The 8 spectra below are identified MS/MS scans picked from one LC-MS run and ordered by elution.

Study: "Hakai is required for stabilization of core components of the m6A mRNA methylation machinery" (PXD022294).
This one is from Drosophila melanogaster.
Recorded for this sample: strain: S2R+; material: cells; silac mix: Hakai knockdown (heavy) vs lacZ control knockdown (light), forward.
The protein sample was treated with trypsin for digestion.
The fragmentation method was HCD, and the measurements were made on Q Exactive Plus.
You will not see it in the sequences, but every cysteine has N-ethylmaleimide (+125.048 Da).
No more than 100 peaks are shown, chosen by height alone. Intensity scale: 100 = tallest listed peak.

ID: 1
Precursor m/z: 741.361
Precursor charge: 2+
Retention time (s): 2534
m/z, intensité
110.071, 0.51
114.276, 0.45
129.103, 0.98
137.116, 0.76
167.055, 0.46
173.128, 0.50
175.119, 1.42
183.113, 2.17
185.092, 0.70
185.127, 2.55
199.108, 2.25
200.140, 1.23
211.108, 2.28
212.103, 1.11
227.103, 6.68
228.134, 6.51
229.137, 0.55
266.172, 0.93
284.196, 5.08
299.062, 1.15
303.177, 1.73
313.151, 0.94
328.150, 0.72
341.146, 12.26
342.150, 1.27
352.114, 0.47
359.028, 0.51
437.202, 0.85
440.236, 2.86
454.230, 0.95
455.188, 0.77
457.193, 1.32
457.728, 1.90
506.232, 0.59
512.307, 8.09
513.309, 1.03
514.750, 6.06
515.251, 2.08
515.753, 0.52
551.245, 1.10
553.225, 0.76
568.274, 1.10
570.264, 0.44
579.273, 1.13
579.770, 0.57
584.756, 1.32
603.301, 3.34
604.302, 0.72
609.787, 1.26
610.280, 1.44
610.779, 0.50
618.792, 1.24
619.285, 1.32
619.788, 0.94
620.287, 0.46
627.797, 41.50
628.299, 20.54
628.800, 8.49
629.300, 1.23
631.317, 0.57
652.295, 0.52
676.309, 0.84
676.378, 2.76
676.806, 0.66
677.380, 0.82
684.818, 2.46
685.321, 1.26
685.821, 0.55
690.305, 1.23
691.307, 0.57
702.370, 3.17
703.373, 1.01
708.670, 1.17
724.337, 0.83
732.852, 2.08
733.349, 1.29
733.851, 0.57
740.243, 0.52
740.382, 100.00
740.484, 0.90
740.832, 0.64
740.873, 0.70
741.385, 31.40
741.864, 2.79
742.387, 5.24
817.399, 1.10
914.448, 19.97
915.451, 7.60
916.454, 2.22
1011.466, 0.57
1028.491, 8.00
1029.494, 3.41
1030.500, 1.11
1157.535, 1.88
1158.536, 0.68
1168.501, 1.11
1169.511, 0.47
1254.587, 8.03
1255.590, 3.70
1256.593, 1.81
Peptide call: LNPENPDVYHQR
Confidence: 99%
Modifications: none; Matched intensity: 54%; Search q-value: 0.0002; Protein's organism: Drosophila melanogaster; Measured neutral mass: 1480.707 Da; Residues whose order the peaks leave open: none
Annotated peaks: 627.797 is y10(2+), 628.299 is y10(2+) 13C, 914.448 is y7, 341.146 is int NPE, 628.800 is y10(2+) 13C2, 1254.587 is y10, 1028.491 is y8, 915.451 is y7 13C, 227.103 is int PE, 228.134 is b2, 514.750 is y8(2+), 1255.590 is y10 13C, 1029.494 is y8 13C, 603.301 is y4, 702.370 is y5, 440.236 is y3, 684.818 is y11(2+), 211.108 is b2-NH3, 199.108 is int PE-CO, 916.454 is y7 13C2, 732.852 is precursor-NH3(2+), 515.251 is y8(2+) 13C, 457.728 is y7(2+), 1157.535 is y9, 1256.593 is y10 13C2, 303.177 is y2, 175.119 is y1, 619.285 is y10-NH3(2+), 733.349 is precursor-NH3(2+) 13C, 342.150 is int NPE 13C, 685.321 is y11(2+) 13C, 618.792 is y10-H2O(2+), 629.300 is y10(2+) 13C3, 200.140 is a2, 579.273 is y9(2+), 212.103 is int NP, 1030.500 is y8 13C2, 568.274 is b5, 551.245 is b5-NH3, 817.399 is y6, 703.373 is y5 13C, 454.230 is b4, 619.788 is y10-NH3(2+) 13C, 437.202 is b4-NH3, 676.309 is y11-NH3(2+), 455.188 is int NPEN, 553.225 is int PENPD, 604.302 is y4 13C, 1158.536 is y9 13C, 676.806 is y11-NH3(2+) 13C, 506.232 is y8-NH3(2+), 579.770 is y9(2+) 13C, 733.851 is precursor-NH3(2+) 13C2, 1011.466 is y8-NH3, 685.821 is y11(2+) 13C2, 229.137 is b2 13C, 515.753 is y8(2+) 13C2, 652.295 is int PENPDV, 110.071 is imm(H), 620.287 is y10-NH3(2+) 13C2, 570.264 is y9-H2O(2+)

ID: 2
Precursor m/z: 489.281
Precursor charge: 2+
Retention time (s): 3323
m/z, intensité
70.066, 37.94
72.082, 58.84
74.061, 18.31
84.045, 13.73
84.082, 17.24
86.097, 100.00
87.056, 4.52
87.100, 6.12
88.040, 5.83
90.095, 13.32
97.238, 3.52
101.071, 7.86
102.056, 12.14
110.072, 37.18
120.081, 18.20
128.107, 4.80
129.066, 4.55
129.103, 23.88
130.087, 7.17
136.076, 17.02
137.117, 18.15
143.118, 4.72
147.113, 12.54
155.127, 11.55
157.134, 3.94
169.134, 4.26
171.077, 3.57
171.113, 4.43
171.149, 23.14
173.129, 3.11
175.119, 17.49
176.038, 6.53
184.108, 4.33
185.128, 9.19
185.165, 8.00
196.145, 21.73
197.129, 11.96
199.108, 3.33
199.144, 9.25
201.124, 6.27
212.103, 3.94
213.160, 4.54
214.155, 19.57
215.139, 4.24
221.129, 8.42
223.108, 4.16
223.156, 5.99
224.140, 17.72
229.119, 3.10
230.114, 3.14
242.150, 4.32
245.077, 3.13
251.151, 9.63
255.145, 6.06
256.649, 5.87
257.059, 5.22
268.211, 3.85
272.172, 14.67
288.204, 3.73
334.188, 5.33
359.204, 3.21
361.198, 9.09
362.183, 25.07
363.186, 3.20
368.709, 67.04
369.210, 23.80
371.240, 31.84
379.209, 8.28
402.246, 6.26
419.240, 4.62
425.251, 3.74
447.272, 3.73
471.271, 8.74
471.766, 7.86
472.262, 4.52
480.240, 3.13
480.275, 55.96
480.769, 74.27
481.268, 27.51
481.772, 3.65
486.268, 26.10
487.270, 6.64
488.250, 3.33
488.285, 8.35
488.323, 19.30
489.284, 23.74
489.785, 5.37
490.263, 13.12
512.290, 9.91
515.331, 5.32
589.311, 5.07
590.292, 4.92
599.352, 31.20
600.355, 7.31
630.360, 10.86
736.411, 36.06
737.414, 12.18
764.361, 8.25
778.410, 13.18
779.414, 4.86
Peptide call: QIHIDVPR
Confidence: 99%
Modifications: none; Matched intensity: 64%; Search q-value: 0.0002; Protein's organism: Drosophila melanogaster; Measured neutral mass: 976.547 Da; Residues whose order the peaks leave open: none
Annotated peaks: 86.097 is imm(L/I), 480.769 is precursor-NH3(2+), 368.709 is y6(2+), 72.082 is imm(V), 480.275 is precursor-H2O(2+), 70.066 is imm(P), 110.072 is imm(H), 736.411 is y6, 371.240 is y3, 599.352 is y5, 481.268 is precursor-NH3(2+) 13C, 486.268 is y4, 362.183 is b3-NH3, 369.210 is y6(2+) 13C, 489.284 is precursor(2+), 214.155 is a2, 224.140 is b2-H2O, 175.119 is y1, 272.172 is y2, 84.045 is imm(Q-NH3), 737.414 is y6 13C, 197.129 is int VP, 251.151 is int IH, 361.198 is b3-H2O, 379.209 is b3, 101.071 is a1, 600.355 is y5 13C, 487.270 is y4 13C, 201.124 is int ID-CO, 87.100 is imm(L/I) 13C, 255.145 is y2-NH3, 223.156 is int IH-CO, 88.040 is imm(D), 489.785 is precursor(2+) 13C, 589.311 is b5-H2O, 590.292 is b5-NH3, 242.150 is b2, 169.134 is int VP-CO, 425.251 is y7(2+), 481.772 is precursor-NH3(2+) 13C2, 363.186 is b3-NH3 13C, 229.119 is int ID

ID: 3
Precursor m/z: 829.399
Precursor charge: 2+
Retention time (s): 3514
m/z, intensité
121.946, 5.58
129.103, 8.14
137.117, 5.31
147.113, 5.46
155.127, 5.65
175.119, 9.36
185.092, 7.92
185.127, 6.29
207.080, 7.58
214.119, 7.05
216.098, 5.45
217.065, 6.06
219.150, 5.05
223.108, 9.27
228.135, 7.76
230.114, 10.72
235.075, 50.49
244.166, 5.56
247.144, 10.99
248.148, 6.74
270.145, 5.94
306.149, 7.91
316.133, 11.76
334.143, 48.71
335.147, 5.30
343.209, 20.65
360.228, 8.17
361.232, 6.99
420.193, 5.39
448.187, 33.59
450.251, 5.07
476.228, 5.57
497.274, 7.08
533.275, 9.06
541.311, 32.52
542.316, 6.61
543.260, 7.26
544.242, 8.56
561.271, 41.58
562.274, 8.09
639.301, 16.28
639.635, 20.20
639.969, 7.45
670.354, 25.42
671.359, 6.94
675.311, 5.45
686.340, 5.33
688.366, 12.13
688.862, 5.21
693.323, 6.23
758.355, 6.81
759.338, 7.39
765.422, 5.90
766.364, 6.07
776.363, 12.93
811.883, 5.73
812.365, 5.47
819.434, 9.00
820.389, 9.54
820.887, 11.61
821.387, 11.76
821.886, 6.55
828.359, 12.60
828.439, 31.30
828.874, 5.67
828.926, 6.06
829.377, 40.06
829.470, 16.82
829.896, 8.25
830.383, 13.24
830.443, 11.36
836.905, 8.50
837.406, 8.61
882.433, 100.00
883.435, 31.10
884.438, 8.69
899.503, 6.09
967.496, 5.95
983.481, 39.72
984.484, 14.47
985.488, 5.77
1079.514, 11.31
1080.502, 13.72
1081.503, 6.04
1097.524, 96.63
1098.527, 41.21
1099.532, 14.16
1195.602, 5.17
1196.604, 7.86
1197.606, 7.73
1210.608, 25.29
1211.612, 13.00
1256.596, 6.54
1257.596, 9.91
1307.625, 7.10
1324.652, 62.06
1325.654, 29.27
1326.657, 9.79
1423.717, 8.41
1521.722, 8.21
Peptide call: M(ox)SVNINTPDEPTPAR
Confidence: 99%
Modifications: oxidation on M1; Matched intensity: 69%; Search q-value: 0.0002; Protein's organism: Drosophila melanogaster; Measured neutral mass: 1656.783 Da; Residues whose order the peaks leave open: M1-S2, P8-D9, P11-T12, P13-A14
Annotated peaks: 882.433 is y8, 1097.524 is y10, 1324.652 is y12, 235.075 is b2, 334.143 is b3, 561.271 is b5, 1098.527 is y10 13C, 983.481 is y9, 448.187 is b4, 541.311 is y5, 883.435 is y8 13C, 1325.654 is y12 13C, 670.354 is y6, 1210.608 is y11, 343.209 is y3, 984.484 is y9 13C, 1099.532 is y10 13C2, 1080.502 is y10-NH3, 1211.612 is y11 13C, 776.363 is b7, 316.133 is b3-H2O, 821.387 is precursor-NH3(2+) 13C, 820.887 is precursor-NH3(2+), 1079.514 is y10-H2O, 1326.657 is y12 13C2, 820.389 is precursor-H2O(2+), 175.119 is y1, 533.275 is a5, 884.438 is y8 13C2, 544.242 is b5-NH3, 1423.717 is y13, 562.274 is b5 13C, 306.149 is a3, 228.135 is int NI, 207.080 is a2, 759.338 is b7-NH3, 543.260 is b5-H2O, 1307.625 is y12-NH3, 497.274 is b5-CH4SO, 214.119 is int VN, 671.359 is y6 13C, 758.355 is b7-H2O, 542.316 is y5 13C, 821.886 is precursor-NH3(2+) 13C2, 217.065 is b2-H2O, 1081.503 is y10-NH3 13C, 270.145 is b3-CH4SO, 985.488 is y9 13C2, 216.098 is int NT, 675.311 is b6, 420.193 is a4, 335.147 is b3 13C

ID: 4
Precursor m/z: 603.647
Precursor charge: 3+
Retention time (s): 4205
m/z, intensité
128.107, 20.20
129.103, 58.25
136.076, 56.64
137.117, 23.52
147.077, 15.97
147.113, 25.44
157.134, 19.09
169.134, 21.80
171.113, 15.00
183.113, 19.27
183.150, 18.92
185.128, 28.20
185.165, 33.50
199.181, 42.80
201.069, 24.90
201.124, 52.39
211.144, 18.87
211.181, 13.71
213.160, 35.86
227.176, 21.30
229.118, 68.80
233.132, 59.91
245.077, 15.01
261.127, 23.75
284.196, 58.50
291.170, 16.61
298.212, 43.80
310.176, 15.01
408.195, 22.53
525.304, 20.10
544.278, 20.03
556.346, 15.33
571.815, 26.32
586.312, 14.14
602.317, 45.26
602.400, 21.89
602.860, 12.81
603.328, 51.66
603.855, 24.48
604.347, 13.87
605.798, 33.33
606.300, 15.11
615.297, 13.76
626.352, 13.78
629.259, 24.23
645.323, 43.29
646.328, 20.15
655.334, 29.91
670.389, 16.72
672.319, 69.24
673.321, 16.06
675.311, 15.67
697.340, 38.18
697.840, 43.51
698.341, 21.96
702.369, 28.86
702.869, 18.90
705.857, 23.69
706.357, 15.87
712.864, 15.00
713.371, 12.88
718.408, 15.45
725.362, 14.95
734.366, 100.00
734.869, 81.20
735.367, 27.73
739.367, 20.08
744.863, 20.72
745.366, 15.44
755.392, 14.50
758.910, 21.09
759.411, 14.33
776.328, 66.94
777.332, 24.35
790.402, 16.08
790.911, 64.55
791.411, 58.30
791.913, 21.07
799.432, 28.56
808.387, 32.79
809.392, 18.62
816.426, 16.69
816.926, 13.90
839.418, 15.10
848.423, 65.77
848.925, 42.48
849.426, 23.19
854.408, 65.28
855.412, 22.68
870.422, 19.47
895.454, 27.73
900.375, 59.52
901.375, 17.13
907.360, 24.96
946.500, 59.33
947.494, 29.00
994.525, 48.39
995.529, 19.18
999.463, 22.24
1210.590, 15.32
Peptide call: IDIGTVNGGKPAFTGM(ox)SK
Confidence: 99%
Modifications: oxidation on M16; Matched intensity: 39%; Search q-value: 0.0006; Protein's organism: Drosophila melanogaster; Measured neutral mass: 1807.919 Da; Residues whose order the peaks leave open: N7-K10, P11-S17
Annotated peaks: 734.366 is y15(2+), 734.869 is y15(2+) 13C, 229.118 is b2, 848.423 is y17(2+), 854.408 is y8, 790.911 is y16(2+), 791.411 is y16(2+) 13C, 129.103 is y1-H2O, 201.124 is a2, 697.840 is y14-NH3(2+) 13C, 848.925 is y17(2+) 13C, 697.340 is y14-NH3(2+), 605.798 is y12(2+), 655.334 is y13(2+), 702.369 is y15-CH4SO(2+), 735.367 is y15(2+) 13C2, 147.113 is y1, 705.857 is y14(2+), 849.426 is y17(2+) 13C2, 855.412 is y8 13C, 698.341 is y14-NH3(2+) 13C2, 758.910 is y16-CH4SO(2+), 791.913 is y16(2+) 13C2, 702.869 is y15-CH4SO(2+) 13C, 816.426 is y17-CH4SO(2+), 706.357 is y14(2+) 13C, 1210.590 is y12, 606.300 is y12(2+) 13C, 839.418 is y17-H2O(2+), 725.362 is y15-H2O(2+), 759.411 is y16-CH4SO(2+) 13C, 816.926 is y17-CH4SO(2+) 13C
Probably mixed in: KPAEVTEDEYTSFYK (3+), giving 310.176 is y2, 525.304 is b5, 544.278 is y4, 626.352 is b6, 645.323 is y5, 755.392 is b7, 808.387 is y6, 870.422 is b8, 999.463 is b9

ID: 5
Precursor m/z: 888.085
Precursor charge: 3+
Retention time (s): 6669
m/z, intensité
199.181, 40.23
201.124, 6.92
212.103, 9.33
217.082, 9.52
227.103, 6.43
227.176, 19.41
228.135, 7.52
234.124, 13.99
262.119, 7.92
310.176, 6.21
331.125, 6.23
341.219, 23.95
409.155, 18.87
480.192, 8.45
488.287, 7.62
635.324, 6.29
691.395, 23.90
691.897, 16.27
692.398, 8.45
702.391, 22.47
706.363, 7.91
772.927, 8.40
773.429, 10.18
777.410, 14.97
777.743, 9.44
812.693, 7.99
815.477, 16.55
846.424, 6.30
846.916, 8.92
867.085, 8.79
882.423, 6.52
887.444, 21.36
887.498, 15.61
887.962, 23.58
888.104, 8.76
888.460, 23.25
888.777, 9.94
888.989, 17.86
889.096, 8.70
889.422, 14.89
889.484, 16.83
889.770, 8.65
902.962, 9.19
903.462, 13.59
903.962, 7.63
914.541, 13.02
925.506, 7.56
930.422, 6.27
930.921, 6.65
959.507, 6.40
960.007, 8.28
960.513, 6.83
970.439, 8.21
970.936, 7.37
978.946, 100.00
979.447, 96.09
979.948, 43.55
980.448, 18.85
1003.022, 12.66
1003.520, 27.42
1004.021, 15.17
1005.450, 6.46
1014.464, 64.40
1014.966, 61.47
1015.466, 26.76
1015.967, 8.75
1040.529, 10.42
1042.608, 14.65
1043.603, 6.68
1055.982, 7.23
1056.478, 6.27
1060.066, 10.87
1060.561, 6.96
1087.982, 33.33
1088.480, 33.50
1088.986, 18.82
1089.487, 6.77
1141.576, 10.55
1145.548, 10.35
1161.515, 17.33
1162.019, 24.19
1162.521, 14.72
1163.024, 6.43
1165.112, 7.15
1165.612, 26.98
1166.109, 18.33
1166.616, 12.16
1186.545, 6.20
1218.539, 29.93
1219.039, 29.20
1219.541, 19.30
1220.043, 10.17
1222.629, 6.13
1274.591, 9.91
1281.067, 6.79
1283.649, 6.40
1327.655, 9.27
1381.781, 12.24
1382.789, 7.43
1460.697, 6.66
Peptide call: LINFM(ox)APNESSDWTDASKSELYK
Confidence: 99%
Modifications: oxidation on M5; Matched intensity: 60%; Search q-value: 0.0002; Protein's organism: Drosophila melanogaster; Measured neutral mass: 2661.233 Da; Residues whose order the peaks leave open: N8-D12, A16-S19, E20-L21, Y22-K23
Annotated peaks: 978.946 is y17(2+), 979.447 is y17(2+) 13C, 1014.464 is y18(2+), 1014.966 is y18(2+) 13C, 979.948 is y17(2+) 13C2, 199.181 is a2, 1088.480 is y19(2+) 13C, 1087.982 is y19(2+), 1218.539 is y21(2+), 1219.039 is y21(2+) 13C, 1015.466 is y18(2+) 13C2, 1162.019 is y20(2+) 13C, 341.219 is b3, 227.176 is b2, 1219.541 is y21(2+) 13C2, 409.155 is int NFM(ox), 980.448 is y17(2+) 13C3, 1088.986 is y19(2+) 13C2, 1161.515 is y20(2+), 1162.521 is y20(2+) 13C2, 234.124 is int NF-CO, 1141.576 is y10, 1040.529 is y9, 1220.043 is y21(2+) 13C3, 217.082 is int ES, 212.103 is int PN, 1327.655 is y11, 1015.967 is y18(2+) 13C3, 480.192 is int NFM(ox)A, 970.439 is y17-NH3(2+), 812.693 is y21(3+), 262.119 is int NF, 706.363 is b6, 488.287 is b4, 925.506 is y8, 228.135 is int IN, 970.936 is y17-NH3(2+) 13C, 1055.982 is b19(2+), 1089.487 is y19(2+) 13C3, 930.921 is y16(2+) 13C, 1163.024 is y20(2+) 13C3, 635.324 is b5, 930.422 is y16(2+), 1056.478 is b19(2+) 13C, 331.125 is int NES, 310.176 is y2, 1186.545 is y21-CH4SO(2+)
Probably mixed in: ETYPELQVIGGNVVTR (2+), giving 702.391 is y7, 815.477 is y8, 914.541 is y9, 1042.608 is y10, 1381.781 is y13

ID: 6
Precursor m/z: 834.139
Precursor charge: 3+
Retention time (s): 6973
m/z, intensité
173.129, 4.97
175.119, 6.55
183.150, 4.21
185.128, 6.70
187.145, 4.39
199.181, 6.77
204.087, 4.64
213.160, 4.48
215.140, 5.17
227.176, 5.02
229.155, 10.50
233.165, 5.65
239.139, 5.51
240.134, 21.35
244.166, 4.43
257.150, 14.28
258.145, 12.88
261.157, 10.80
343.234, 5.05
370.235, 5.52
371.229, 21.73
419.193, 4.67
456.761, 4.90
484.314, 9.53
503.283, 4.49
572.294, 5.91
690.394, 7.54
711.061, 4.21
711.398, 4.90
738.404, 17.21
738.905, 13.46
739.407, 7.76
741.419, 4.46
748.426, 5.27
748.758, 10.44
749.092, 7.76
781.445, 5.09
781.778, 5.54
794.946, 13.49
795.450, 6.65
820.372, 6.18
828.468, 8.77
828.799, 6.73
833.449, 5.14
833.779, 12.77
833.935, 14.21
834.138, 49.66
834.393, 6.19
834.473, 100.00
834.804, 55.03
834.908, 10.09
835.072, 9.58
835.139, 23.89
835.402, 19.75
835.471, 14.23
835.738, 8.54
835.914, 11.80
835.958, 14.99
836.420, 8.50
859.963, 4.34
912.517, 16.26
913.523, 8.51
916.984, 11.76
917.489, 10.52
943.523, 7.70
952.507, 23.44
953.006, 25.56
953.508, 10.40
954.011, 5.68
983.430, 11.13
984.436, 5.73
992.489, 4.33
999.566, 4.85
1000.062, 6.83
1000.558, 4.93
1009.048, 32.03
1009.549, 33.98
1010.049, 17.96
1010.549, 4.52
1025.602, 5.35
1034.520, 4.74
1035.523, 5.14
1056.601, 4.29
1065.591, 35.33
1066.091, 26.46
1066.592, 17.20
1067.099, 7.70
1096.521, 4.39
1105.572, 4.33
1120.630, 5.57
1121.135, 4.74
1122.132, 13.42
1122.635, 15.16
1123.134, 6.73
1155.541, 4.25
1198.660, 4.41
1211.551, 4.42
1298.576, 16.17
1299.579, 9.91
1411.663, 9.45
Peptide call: GTVIIIANHGDRIDIPAGAILENK
Confidence: 99%
Modifications: none; Matched intensity: 70%; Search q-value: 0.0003; Protein's organism: Drosophila melanogaster; Measured neutral mass: 2499.395 Da; Residues whose order the peaks leave open: G1-T2, H9-D14, P16-I20, L21-E22, N23-K24
Annotated peaks: 834.473 is precursor(3+) 13C, 834.804 is precursor(3+) 13C2, 834.138 is precursor(3+), 1065.591 is y20(2+), 1009.549 is y19(2+) 13C, 1009.048 is y19(2+), 1066.091 is y20(2+) 13C, 953.006 is y18(2+) 13C, 835.139 is precursor(3+) 13C3, 952.507 is y18(2+), 371.229 is b4, 240.134 is b3-H2O, 1010.049 is y19(2+) 13C2, 738.404 is b14(2+), 1066.592 is y20(2+) 13C2, 912.517 is y9, 1122.635 is y21(2+) 13C, 794.946 is b15(2+), 738.905 is b14(2+) 13C, 1122.132 is y21(2+), 258.145 is b3, 916.984 is y17(2+), 261.157 is y2, 917.489 is y17(2+) 13C, 748.758 is y21(3+) 13C, 953.508 is y18(2+) 13C2, 484.314 is b5, 828.468 is precursor-NH3(3+), 913.523 is y9 13C, 739.407 is b14(2+) 13C2, 749.092 is y21(3+) 13C2, 1067.099 is y20(2+) 13C3, 1000.062 is b20(2+) 13C, 199.181 is int II-CO, 828.799 is precursor-NH3(3+) 13C, 1123.134 is y21(2+) 13C2, 185.128 is int IA, 795.450 is b15(2+) 13C, 954.011 is y18(2+) 13C3, 1120.630 is b22(2+), 781.778 is y22(3+) 13C, 1025.602 is y10, 748.426 is y21(3+), 781.445 is y22(3+), 343.234 is a4, 227.176 is int II, 1000.558 is b20(2+) 13C2, 456.761 is y9(2+), 999.566 is b20(2+), 1121.135 is b22(2+) 13C, 1010.549 is y19(2+) 13C3, 503.283 is y4, 213.160 is int VI, 859.963 is y16(2+)

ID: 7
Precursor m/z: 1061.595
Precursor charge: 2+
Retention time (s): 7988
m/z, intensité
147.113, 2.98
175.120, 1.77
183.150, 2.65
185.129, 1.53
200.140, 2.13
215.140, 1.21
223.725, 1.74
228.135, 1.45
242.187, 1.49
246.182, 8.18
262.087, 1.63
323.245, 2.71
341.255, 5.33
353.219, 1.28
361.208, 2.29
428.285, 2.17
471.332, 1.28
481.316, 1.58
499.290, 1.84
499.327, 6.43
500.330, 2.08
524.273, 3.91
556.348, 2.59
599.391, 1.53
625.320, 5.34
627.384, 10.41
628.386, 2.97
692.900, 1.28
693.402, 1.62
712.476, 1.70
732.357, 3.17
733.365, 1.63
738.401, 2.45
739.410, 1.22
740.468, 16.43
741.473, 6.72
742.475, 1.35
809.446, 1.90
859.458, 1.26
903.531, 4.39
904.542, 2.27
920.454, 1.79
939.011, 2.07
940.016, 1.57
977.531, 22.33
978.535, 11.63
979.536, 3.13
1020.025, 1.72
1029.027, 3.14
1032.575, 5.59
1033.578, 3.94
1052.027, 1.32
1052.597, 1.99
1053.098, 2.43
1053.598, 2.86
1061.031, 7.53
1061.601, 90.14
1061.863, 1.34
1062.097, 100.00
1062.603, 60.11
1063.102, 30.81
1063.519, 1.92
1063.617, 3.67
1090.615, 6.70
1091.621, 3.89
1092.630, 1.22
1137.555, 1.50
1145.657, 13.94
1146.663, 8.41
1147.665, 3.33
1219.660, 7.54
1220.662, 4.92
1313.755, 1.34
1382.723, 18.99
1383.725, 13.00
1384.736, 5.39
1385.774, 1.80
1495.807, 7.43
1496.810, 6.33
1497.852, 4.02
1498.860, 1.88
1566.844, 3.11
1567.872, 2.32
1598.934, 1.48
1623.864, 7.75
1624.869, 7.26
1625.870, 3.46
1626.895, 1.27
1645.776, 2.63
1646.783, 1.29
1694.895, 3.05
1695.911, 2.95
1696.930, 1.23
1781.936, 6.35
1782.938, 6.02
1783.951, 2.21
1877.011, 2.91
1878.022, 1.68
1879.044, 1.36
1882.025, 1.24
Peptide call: KLVSAGAIYELPAALTYDVK
Confidence: 99%
Modifications: none; Matched intensity: 90%; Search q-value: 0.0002; Protein's organism: Drosophila melanogaster; Measured neutral mass: 2121.175 Da; Residues whose order the peaks leave open: K1-L2, P12-A13
Annotated peaks: 1062.097 is precursor(2+) 13C, 1061.601 is precursor(2+), 1062.603 is precursor(2+) 13C2, 1063.102 is precursor(2+) 13C3, 977.531 is y9, 1382.723 is y12, 740.468 is b8, 1145.657 is b11, 1383.725 is y12 13C, 978.535 is y9 13C, 627.384 is b7, 1146.663 is b11 13C, 246.182 is y2, 1623.864 is y15, 1219.660 is y11, 1495.807 is y13, 1624.869 is y15 13C, 741.473 is b8 13C, 1090.615 is y10, 499.327 is b5, 1781.936 is y17, 1496.810 is y13 13C, 1782.938 is y17 13C, 1032.575 is b10, 1384.736 is y12 13C2, 625.320 is y5, 341.255 is b3, 1220.662 is y11 13C, 903.531 is b9, 1033.578 is b10 13C, 524.273 is y4, 1091.621 is y10 13C, 1625.870 is y15 13C2, 1147.665 is b11 13C2, 979.536 is y9 13C2, 1566.844 is y14, 1694.895 is y16, 147.113 is y1, 628.386 is b7 13C, 1695.911 is y16 13C, 1877.011 is b18, 1053.598 is precursor-H2O(2+) 13C2, 323.245 is b3-H2O, 556.348 is b6, 738.401 is y6, 1053.098 is precursor-H2O(2+) 13C, 361.208 is y3, 904.542 is b9 13C, 1783.951 is y17 13C2, 428.285 is b4, 500.330 is b5 13C, 939.011 is b18(2+), 1052.597 is precursor-H2O(2+), 809.446 is y7, 712.476 is a8, 1878.022 is b18 13C, 693.402 is b14(2+) 13C, 481.316 is b5-H2O, 185.129 is int AI, 599.391 is a7, 242.187 is b2, 742.475 is b8 13C2, 1313.755 is b13, 353.219 is int LPAA, 471.332 is a5, 692.900 is b14(2+), 739.410 is y6 13C, 1092.630 is y10 13C2, 215.140 is int LT

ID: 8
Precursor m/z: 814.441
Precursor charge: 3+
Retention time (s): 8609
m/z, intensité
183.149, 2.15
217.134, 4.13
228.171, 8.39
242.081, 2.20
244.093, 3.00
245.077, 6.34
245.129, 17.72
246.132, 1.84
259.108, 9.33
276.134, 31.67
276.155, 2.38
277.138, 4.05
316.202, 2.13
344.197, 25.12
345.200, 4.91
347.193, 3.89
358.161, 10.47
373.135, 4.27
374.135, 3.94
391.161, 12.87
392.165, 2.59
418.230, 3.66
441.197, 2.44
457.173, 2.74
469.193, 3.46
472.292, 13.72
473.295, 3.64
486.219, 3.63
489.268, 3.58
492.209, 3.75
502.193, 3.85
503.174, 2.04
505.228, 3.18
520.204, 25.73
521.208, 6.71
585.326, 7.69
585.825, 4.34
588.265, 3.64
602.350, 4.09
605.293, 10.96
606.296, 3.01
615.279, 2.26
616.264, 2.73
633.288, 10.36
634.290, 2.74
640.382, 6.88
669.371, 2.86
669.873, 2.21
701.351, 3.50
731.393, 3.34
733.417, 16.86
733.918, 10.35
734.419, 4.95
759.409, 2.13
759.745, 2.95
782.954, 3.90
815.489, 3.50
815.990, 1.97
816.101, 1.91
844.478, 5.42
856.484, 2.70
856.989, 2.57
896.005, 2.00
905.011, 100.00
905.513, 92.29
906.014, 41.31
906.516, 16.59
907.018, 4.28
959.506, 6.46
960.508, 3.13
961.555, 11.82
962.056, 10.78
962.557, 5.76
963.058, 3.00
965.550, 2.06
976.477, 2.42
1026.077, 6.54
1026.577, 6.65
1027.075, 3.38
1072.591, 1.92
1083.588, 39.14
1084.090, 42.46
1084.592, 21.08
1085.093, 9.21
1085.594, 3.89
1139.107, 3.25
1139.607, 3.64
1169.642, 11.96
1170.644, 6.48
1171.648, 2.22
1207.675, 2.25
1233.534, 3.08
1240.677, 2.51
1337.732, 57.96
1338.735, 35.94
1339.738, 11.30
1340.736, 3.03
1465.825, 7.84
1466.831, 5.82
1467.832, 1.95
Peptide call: FQDEIPFVKPAPIDLELAAAEK
Confidence: 99%
Modifications: none; Matched intensity: 93%; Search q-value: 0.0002; Protein's organism: Drosophila melanogaster; Measured neutral mass: 2440.301 Da; Residues whose order the peaks leave open: F1-Q2, E21-K22
Annotated peaks: 905.011 is y17(2+), 905.513 is y17(2+) 13C, 1337.732 is y13, 1084.090 is b20(2+) 13C, 906.014 is y17(2+) 13C2, 1083.588 is b20(2+), 1338.735 is y13 13C, 276.134 is b2, 520.204 is b4, 344.197 is int PFV, 1084.592 is b20(2+) 13C2, 245.129 is int PF, 733.417 is y14(2+), 906.516 is y17(2+) 13C3, 472.292 is int PFVK, 391.161 is b3, 1169.642 is y11, 961.555 is y18(2+), 1339.738 is y13 13C2, 605.293 is a5, 962.056 is y18(2+) 13C, 358.161 is int DEI, 633.288 is b5, 733.918 is y14(2+) 13C, 259.108 is b2-NH3, 1085.093 is b20(2+) 13C3, 228.171 is int VK, 1465.825 is y14, 585.326 is y11(2+), 640.382 is int PFVKPA, 521.208 is b4 13C, 1026.577 is y19(2+) 13C, 1026.077 is y19(2+), 1170.644 is y11 13C, 959.506 is y9, 245.077 is int DE, 1466.831 is y14 13C, 962.557 is y18(2+) 13C2, 844.478 is y8, 734.419 is y14(2+) 13C2, 345.200 is int PFV 13C, 585.825 is y11(2+) 13C, 373.135 is int QDE, 217.134 is int PF-CO, 602.350 is y6, 277.138 is b2 13C, 782.954 is y15(2+), 347.193 is y3, 502.193 is b4-H2O, 492.209 is a4, 418.230 is y4, 473.295 is int PFVK 13C, 486.219 is int QDEI, 489.268 is y5, 1027.075 is y19(2+) 13C2, 731.393 is y7, 960.508 is y9 13C, 1340.736 is y13 13C3, 606.296 is a5 13C, 244.093 is int QD, 963.058 is y18(2+) 13C3, 669.371 is y13(2+), 634.290 is b5 13C, 616.264 is b5-NH3, 856.484 is y16(2+), 392.165 is b3 13C, 856.989 is y16(2+) 13C, 1240.677 is y12, 976.477 is b8, 276.155 is y2, 615.279 is b5-H2O, 1171.648 is y11 13C2, 669.873 is y13(2+) 13C, 503.174 is b4-NH3, 896.005 is y17-H2O(2+), 1467.832 is y14 13C2, 1072.591 is y10, 246.132 is int PF 13C